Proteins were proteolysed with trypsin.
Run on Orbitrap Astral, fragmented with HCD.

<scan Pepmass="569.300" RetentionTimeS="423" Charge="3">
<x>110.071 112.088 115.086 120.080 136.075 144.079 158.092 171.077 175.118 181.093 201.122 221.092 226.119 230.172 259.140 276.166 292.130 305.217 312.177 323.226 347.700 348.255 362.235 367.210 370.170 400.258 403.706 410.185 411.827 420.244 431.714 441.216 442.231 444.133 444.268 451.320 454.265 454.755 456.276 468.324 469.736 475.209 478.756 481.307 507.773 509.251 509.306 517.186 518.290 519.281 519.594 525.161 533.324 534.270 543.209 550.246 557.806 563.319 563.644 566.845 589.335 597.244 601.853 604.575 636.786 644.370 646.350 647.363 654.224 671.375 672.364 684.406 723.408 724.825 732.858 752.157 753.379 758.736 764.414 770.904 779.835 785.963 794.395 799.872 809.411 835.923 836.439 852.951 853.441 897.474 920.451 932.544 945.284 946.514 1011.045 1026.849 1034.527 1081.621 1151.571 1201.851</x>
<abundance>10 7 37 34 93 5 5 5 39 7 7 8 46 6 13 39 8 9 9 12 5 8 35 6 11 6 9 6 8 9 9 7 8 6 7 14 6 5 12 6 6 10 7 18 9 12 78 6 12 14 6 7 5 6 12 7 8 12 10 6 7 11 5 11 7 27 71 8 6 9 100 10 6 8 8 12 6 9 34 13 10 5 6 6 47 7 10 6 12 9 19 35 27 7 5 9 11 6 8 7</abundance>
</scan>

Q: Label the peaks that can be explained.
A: 672.364 (b(3)); 136.075 (immonium Y); 509.306 (b(2)); 646.350 (y(6)); 809.411 (y(7)); 226.119 (internal-PQ); 276.166 (y(2)); 175.118 (y(1)); 362.235 (b(1)); 120.080 (immonium F); 644.370 (a(3)); 920.451 (y(8)-NH3); 481.307 (a(2)); 259.140 (y(2)-NH3); 853.441 (parent++); 518.290 (y(4)); 509.251 (y(9)-NH3++); 1034.527 (y(9)); 897.474 (b(5)); 221.092 (internal-YG); 292.130 (internal-QY); 112.088 (immonium R-NH3); 589.335 (y(5)); 158.092 (y(1)-NH3)

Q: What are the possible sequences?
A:
#1 [TMTpro]-GFYPQYGALETR	firm

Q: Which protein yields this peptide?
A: KN motif and ankyrin repeat domain-containing protein 2 (KANK2, Q63ZY3), residues 106 to 117.

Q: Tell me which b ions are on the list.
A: b1, b2, b3 and b5.

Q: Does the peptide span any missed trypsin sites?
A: No site was missed.

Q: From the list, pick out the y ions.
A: y1, y2, y4, y5, y6, y7 and y9.